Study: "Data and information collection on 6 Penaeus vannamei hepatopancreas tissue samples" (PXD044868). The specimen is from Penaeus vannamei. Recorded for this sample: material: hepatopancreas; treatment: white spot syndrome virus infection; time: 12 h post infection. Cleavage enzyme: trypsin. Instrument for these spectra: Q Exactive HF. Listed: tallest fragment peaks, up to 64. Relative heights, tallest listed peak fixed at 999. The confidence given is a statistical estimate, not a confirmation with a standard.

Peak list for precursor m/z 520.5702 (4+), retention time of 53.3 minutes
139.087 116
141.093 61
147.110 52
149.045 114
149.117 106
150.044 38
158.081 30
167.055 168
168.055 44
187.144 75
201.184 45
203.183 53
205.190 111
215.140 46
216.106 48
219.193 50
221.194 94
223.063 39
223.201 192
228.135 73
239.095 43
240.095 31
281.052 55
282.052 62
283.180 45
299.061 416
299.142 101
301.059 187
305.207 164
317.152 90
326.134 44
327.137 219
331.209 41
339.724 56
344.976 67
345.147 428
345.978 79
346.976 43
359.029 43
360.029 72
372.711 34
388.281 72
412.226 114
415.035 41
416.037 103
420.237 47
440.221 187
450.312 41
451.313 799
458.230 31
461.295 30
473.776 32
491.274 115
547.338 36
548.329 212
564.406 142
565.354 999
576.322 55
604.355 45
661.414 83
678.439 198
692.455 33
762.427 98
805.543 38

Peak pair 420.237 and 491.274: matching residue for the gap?
Spacing 71.037 -> alanine (A), residue mass 71.037.

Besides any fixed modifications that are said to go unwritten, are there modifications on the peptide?
Yes. On the peptide: an iTRAQ 8-plex tag on the N-terminus and an iTRAQ 8-plex tag on K15.

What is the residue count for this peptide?
Length: 15 residues.

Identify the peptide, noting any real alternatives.
(+304.21)-DAITGLAAGSILQLK(+304.21) (very high, 99%)

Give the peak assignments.
420.237 [b1], 451.313 [y1], 491.274 [b2], 564.406 [y2], 604.355 [b3], 692.455 [y3], 762.427 [b5], 805.543 [y4]

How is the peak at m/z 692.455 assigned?
The ion y3 accounts for m/z 692.455: the last 3 residues (QLK), charge 1+.

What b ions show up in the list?
b1, b2, b3 and b5.

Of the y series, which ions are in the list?
y1, y2, y3 and y4.

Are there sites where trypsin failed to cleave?
Count: 0.